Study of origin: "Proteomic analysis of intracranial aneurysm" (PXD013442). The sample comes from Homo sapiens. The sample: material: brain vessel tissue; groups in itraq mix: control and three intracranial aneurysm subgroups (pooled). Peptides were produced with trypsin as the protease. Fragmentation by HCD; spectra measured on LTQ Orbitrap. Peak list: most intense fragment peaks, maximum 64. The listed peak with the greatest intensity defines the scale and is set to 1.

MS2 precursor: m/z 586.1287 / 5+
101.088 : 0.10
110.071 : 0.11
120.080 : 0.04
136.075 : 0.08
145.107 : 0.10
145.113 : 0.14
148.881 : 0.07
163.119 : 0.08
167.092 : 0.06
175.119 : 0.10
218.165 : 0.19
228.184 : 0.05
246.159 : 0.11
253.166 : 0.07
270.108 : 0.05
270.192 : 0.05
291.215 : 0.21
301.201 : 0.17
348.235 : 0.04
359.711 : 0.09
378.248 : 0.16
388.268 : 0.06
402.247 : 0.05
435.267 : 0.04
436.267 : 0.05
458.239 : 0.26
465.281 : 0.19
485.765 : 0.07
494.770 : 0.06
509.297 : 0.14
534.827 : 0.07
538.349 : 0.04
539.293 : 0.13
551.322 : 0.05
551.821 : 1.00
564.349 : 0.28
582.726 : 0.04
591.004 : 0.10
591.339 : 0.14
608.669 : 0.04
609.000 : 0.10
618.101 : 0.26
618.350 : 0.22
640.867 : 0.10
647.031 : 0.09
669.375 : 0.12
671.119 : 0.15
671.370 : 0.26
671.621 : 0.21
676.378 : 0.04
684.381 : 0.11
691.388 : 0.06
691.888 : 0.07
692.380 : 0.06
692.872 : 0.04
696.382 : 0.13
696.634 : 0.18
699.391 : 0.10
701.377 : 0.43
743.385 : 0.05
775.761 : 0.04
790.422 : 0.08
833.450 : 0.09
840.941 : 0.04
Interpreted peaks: 218.17 a1; 246.16 b1; 270.11 internal-PDG; 270.19 internal-LR; 291.22 y1; 378.25 y2; 458.24 b3; 465.28 y3; 485.77 b7-18(2+); 494.77 b7(2+); 509.30 b11(3+); 538.35 internal-PAPK(+144.10); 551.82 y9(2+); 564.35 y4; 582.73 parent-17(5+); 591.00 y14(3+); 591.34 y14(3+) isotope; 609.00 b14(3+); 647.03 y16(3+); 669.38 internal-PK(+144.10)PSD; 701.38 y12(2+); 743.39 internal-PDGNK(+144.10)S; 833.45 y7
Proposed peptides:
* (+144.10)-TPDGNK(+144.10)SPAPK(+144.10)PSDLRPGDVSSK(+144.10) 99%
Mods: an iTRAQ 4-plex tag on the N-terminus, an iTRAQ 4-plex tag on K6, an iTRAQ 4-plex tag on K11 and an iTRAQ 4-plex tag on K23 | Elemental formula: C115[13C]12H212N34[15N]4O40 | Explained intensity: 50% | Bonds covered: 11 of 22 | Protein match: Caldesmon (CALD1, Q05682) | Position in protein: 753-775 | Taxon: Homo sapiens | Measured neutral mass: 2925.607 Da | Order taken from the database: P2-D3, G4-S7, P8-A9, P10-K11, P12-D14, L15-R16, P17-D19